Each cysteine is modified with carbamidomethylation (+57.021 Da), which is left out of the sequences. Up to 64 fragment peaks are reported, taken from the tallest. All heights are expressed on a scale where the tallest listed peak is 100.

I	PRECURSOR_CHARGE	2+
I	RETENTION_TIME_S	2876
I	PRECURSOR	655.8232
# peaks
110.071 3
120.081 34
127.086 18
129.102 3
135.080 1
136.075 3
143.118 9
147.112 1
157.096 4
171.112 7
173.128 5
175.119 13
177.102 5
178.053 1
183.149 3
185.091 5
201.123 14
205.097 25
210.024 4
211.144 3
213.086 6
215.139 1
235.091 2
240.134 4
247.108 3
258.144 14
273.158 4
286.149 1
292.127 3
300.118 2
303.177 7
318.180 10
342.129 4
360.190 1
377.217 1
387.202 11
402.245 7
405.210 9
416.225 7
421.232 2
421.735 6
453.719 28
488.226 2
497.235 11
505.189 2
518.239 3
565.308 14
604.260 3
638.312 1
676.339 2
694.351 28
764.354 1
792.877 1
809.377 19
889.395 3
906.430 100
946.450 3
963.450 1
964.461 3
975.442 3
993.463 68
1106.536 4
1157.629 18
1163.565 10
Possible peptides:
1. FGISPDEYVQR: near certain
Modified residues: none
Molecular formula: C59H87N15O19
Precursor error: +1.2 ppm
Explained intensity: 84%
Bond coverage: 10 of 10
Protein match: Trigger factor (tig, A0A9R0UC52)
Protein positions: 384-394
Neutral mass: 1309.632 Da
Residues whose order the peaks leave open: none
Assigned peaks:
ion	m/z
y_1	175.119
y_2	303.177
y_3	402.245
y_4	565.308
y_5	694.351
y_6	809.377
y_7	906.430
y_7^2	453.719
y_8	993.463
y_8^2	497.235
y_9	1106.536
y_10	1163.565
b_2	205.097
b_3	318.180
b_4	405.210
y_2-NH3	286.149
y_5-H2O	676.339
y_7-NH3	889.395
y_8-H2O	975.442
y_8-H2O^2	488.226
b_4-H2O	387.202
a_2	177.102
a_4	377.217
int. GI-CO	143.118
int. SP-CO	157.096
int. GI	171.112
int. IS-CO	173.128
int. SP	185.091
int. IS	201.123
int. PD	213.086
int. GIS-H2O	240.134
int. GIS	258.144
int. SPD	300.118
int. PDE	342.129
int. PDEY	505.189
int. PDEYV	604.260
Imm-F	120.081
Imm-Y	136.075

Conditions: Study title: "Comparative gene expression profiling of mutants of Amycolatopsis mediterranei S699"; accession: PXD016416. The origin of the sample is Amycolatopsis mediterranei S699. Recorded for this sample: material: cells. Proteolysis was carried out with trypsin. Data were collected on Q Exactive.